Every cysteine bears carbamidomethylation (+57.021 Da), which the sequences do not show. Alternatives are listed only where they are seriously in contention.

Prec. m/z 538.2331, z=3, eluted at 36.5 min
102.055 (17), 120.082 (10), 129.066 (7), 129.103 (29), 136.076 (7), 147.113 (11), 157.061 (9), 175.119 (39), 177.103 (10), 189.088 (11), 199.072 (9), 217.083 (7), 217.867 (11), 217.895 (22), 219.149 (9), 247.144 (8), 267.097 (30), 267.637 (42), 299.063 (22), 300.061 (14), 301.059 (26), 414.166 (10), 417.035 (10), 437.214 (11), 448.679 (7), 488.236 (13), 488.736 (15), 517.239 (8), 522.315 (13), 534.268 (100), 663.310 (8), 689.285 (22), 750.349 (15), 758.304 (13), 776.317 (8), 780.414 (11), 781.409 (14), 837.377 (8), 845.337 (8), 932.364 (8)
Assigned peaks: y1 175.119, y3 437.214, y4 534.268, y4^2 267.637, y5 663.310, y6 750.349, y7 837.377, b7 689.285, b8 776.317, y4-NH3 517.239, b8-H2O 758.304, b9-H2O 845.337, b10-H2O 932.364, a1 102.055, internal-SE-CO 189.088, internal-SE-H2O 199.072, internal-SE 217.083, imm(F) 120.082
Proposed peptide: ERSDSGGSSSEPFDR [very strong, 99%]
Modified residues: none | Calculated mass: 1611.6761 Da | Explained intensity: 53% | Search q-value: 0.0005 | Observed mass: 1611.677 Da

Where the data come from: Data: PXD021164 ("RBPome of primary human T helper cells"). Species of origin: Homo sapiens. The sample: material: CD4+ T helper cells (TH0 culture); treatment: UV crosslinking; extract: oligo-dT RNA interactome capture eluate, RNase treated. Digested with trypsin. How were the spectra acquired? On Q Exactive HF, using HCD.